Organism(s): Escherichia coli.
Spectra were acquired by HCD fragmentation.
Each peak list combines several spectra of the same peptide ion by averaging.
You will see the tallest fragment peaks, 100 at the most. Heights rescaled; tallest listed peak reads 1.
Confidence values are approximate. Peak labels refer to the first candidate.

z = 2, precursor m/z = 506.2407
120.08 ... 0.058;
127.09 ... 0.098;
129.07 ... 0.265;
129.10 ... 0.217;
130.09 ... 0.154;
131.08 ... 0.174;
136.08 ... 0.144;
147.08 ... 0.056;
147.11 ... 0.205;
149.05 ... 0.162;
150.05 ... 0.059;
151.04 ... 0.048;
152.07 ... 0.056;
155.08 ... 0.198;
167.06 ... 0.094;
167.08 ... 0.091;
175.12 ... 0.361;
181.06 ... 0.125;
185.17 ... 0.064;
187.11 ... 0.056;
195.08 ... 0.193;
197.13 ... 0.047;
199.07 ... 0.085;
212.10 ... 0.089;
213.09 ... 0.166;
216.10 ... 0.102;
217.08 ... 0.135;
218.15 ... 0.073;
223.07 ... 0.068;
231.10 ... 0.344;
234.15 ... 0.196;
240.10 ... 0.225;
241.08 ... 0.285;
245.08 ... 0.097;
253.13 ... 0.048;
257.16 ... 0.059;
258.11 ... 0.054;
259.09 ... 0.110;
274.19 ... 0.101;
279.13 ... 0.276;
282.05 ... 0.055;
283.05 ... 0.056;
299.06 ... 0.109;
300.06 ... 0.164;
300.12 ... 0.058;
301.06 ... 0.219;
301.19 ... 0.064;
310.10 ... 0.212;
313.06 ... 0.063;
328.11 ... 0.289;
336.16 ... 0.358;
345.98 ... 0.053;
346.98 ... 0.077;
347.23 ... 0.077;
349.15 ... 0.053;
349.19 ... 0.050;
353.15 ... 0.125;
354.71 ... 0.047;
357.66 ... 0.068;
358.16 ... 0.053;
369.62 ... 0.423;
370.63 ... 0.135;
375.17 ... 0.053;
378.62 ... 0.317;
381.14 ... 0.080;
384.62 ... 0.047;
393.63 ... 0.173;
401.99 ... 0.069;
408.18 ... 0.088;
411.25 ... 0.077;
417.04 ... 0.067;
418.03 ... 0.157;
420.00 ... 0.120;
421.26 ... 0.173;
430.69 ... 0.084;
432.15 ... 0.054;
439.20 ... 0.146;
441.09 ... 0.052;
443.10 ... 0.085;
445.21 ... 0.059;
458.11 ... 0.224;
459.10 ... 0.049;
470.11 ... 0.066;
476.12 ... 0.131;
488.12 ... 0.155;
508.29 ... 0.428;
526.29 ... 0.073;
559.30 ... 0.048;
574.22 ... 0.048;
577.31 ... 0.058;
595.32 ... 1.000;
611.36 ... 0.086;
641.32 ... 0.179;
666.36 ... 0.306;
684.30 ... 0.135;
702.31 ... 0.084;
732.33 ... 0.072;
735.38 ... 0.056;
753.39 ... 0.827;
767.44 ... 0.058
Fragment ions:
120.08  F immonium
175.12  y1
231.10  a2
241.08  b2-H2O
257.16  y2-NH3
259.09  b2
274.19  y2
328.11  b3-H2O
421.26  y3
508.29  y4
577.31  y5-H2O
595.32  y5
666.36  y6
735.38  y7-H2O
753.39  y7
Ranked matches:
- EESASSFVR (almost certain)
Calculated mass: 1010.4669 Da